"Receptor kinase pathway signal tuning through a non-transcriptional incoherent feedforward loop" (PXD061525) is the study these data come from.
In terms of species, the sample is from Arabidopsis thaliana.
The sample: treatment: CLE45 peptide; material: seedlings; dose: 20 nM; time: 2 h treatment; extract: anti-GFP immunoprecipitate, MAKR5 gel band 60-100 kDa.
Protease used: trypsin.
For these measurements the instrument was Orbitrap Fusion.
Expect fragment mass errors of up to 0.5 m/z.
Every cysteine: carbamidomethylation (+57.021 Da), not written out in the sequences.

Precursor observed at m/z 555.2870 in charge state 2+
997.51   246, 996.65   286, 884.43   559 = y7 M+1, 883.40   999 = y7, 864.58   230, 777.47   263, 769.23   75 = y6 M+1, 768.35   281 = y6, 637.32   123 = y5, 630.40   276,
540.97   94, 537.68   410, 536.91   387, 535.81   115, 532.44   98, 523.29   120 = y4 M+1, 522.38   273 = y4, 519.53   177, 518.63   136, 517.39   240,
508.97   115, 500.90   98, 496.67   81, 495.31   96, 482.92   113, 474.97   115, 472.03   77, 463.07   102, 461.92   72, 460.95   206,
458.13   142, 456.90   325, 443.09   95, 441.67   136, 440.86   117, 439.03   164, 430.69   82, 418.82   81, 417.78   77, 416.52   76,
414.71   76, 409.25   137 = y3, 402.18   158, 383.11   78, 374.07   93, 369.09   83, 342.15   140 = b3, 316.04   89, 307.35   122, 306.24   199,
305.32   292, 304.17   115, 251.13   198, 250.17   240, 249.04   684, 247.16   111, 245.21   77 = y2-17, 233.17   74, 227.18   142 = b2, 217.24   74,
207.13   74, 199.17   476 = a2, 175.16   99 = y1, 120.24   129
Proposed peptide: ILDMDLFSR
Estimated probability: 99%
Other contenders: nothing close
Formula: C49H80N12O15S | Calculated monoisotopic mass: 1108.5587 Da | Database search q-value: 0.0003 | Measured neutral mass: 1108.559 Da